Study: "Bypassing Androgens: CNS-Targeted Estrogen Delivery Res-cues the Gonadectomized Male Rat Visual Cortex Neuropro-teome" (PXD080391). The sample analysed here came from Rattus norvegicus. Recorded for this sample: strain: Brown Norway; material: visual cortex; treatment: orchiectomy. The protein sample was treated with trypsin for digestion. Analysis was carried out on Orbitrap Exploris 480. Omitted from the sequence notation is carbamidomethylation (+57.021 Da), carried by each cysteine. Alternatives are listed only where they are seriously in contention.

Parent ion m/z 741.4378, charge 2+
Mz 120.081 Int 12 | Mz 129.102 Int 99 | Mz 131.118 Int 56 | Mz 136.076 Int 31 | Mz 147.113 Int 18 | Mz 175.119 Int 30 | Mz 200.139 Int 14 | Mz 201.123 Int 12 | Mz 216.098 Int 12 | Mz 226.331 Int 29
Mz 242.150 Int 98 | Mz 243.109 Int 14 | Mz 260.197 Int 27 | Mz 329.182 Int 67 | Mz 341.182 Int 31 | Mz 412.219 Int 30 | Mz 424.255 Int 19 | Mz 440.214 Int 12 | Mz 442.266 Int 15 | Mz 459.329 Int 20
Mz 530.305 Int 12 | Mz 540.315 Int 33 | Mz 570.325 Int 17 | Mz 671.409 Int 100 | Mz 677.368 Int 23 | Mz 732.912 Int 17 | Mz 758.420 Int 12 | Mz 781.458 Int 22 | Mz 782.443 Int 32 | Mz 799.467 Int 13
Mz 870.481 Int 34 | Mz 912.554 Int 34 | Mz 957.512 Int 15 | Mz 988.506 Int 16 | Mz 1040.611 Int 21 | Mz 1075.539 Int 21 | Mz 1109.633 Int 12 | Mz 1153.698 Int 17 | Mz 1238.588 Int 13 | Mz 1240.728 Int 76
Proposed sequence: LQSLQLQPDKAKL
Probability correct: 99%
Next best: none in contention
Formula: C66H116N18O20
Monoisotopic mass: 1480.8613 Da
Intensity explained: 60%
Bond coverage: 8 of 12
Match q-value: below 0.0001
Neutral mass: 1480.861 Da
Residues whose order the peaks leave open: L1-Q2, P8-D9, K10-A11, K12-L13
Matched peaks: 671.409 is y6, 242.150 is b2, 1240.728 is y11, 329.182 is b3, 912.554 is y8, 540.315 is internal PDKAK, 782.443 is y7-NH3, 341.182 is internal PDK, 412.219 is internal PDKA, 260.197 is y2, 781.458 is y7-H2O, 1040.611 is y9, 459.329 is y4, 424.255 is b4-H2O, 1153.698 is y10, 570.325 is b5, 442.266 is b4, 200.139 is internal KA, 799.467 is y7, 216.098 is internal QS, 201.123 is internal SL